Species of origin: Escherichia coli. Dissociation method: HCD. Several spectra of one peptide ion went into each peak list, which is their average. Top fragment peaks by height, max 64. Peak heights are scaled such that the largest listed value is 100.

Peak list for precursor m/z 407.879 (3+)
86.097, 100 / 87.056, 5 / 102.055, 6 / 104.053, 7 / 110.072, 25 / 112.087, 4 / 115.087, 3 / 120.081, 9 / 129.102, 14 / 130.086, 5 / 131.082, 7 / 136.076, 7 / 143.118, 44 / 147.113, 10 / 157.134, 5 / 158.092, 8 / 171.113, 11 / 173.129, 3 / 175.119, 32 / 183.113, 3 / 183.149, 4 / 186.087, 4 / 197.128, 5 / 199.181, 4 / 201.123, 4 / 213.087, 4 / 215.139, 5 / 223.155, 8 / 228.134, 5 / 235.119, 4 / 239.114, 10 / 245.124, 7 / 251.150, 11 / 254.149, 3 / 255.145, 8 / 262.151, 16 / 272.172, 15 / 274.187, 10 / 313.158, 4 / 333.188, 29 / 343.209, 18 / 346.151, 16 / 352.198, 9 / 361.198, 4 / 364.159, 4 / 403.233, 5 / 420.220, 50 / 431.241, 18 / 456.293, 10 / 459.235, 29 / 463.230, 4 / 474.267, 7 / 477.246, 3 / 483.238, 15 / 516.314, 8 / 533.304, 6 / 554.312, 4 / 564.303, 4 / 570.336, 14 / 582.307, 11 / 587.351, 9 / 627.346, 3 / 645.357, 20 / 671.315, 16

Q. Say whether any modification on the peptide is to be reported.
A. None to report.

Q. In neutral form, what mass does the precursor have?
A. It comes to 1220.615 Da, via (m/z − 1.00728) × 3.

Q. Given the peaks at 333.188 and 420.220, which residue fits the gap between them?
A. The interval measures 87.032 and matches serine (S), residue mass 87.032.

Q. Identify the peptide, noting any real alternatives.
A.
1. EPHIPDLSASR (prob. 0.99)

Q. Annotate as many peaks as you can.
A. 86.097 = imm. L/I; 102.055 = a1; 110.072 = imm. H; 112.087 = imm. R-NH3; 158.092 = y1-NH3; 173.129 = internal LS-CO; 175.119 = y1; 183.113 = internal LS-H2O; 201.123 = internal LS; 213.087 = internal PD; 223.155 = internal HI-CO; 235.119 = internal PH; 245.124 = y2-NH3; 251.150 = internal HI; 262.151 = y2; 333.188 = y3; 346.151 = b3-H2O; 364.159 = b3; 420.220 = y4; 459.235 = b4-H2O; 463.230 = internal HIPD; 477.246 = b4; 533.304 = y5; 671.315 = b6-H2O

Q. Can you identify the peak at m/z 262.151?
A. m/z 262.151: y2, the last 2 residues (SR), charge 1+.

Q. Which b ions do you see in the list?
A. b3 and b4.

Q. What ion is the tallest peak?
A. The peak at m/z 86.097 is assigned to imm. L/I, which represents the immonium ion of leucine or isoleucine.

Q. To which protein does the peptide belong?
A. Phosphogluconate dehydratase (edd, P0ADF6), residues 566 to 576.